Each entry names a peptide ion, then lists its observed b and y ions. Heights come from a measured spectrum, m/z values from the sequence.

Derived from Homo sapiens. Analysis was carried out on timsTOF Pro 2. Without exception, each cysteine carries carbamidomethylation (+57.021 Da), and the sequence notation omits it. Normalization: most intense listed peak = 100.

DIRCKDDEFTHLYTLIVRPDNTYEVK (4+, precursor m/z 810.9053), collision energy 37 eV
mass 561.2829 int 20 assignment y9++
mass 709.3119 int 58 assignment b11++
mass 723.9012 int 44 assignment y12++
mass 753.3777 int 23 assignment y6
mass 765.8539 int 35 assignment b12++
mass 774.4250 int 22 assignment y13++
mass 788.3719 int 28 assignment b6
mass 847.3856 int 39 assignment b13++
mass 855.9567 int 100 assignment y14++
mass 903.3989 int 32 assignment b7
mass 912.4987 int 63 assignment y15++
mass 965.4575 int 16 assignment y8
mass 981.0282 int 22 assignment y16++
mass 1010.9935 int 52 assignment b16++
mass 1031.5520 int 34 assignment y17++
mass 1032.4415 int 15 assignment b8
mass 1105.0862 int 41 assignment y18++
mass 1280.5576 int 35 assignment b10

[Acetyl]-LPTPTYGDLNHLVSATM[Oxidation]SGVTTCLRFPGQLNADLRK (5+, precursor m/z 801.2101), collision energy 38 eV
mass 358.7061 int 42 assignment y6++
mass 415.2481 int 32 assignment y7++
mass 416.2980 int 81 assignment y3
mass 531.3250 int 26 assignment y4
mass 556.3146 int 65 assignment y10++
mass 602.3621 int 100 assignment y5
mass 629.8488 int 53 assignment y11++
mass 707.8993 int 24 assignment y12++
mass 716.4050 int 35 assignment y6
mass 764.4413 int 90 assignment y13++
mass 829.4890 int 29 assignment y7
mass 844.4567 int 38 assignment y14++
mass 894.9805 int 31 assignment y15++
mass 945.5043 int 38 assignment y16++
mass 995.0386 int 46 assignment y17++
mass 1014.5691 int 9 assignment y9
mass 1023.5493 int 42 assignment y18++
mass 1067.0653 int 52 assignment y19++
mass 1111.6218 int 9 assignment y10
mass 1114.5415 int 30 assignment b10

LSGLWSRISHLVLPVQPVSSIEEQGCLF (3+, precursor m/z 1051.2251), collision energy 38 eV
mass 371.2289 int 69 assignment b4
mass 496.2224 int 56 assignment y4
mass 569.3118 int 43 assignment b10++
mass 624.2810 int 48 assignment y5
mass 625.8538 int 52 assignment b11++
mass 675.3881 int 81 assignment b12++
mass 731.9301 int 100 assignment b13++
mass 753.3236 int 54 assignment y6
mass 780.4565 int 31 assignment b14++
mass 800.4413 int 44 assignment b7
mass 829.9907 int 54 assignment b15++
mass 882.3662 int 33 assignment y7
mass 894.0200 int 84 assignment b16++
mass 992.0806 int 71 assignment b18++
mass 995.4503 int 47 assignment y8
mass 1079.1125 int 62 assignment b20++
mass 1082.4823 int 33 assignment y9
mass 1135.6547 int 69 assignment b21++
mass 1169.5143 int 38 assignment y10
mass 1298.1836 int 65 assignment y23++
mass 1328.7264 int 46 assignment b24++
mass 1349.7688 int 19 assignment b12
mass 1357.2372 int 47 assignment b25++
mass 1365.6355 int 64 assignment y12
mass 1437.2526 int 49 assignment b26++
mass 1493.6941 int 54 assignment y13
mass 1689.8153 int 34 assignment y15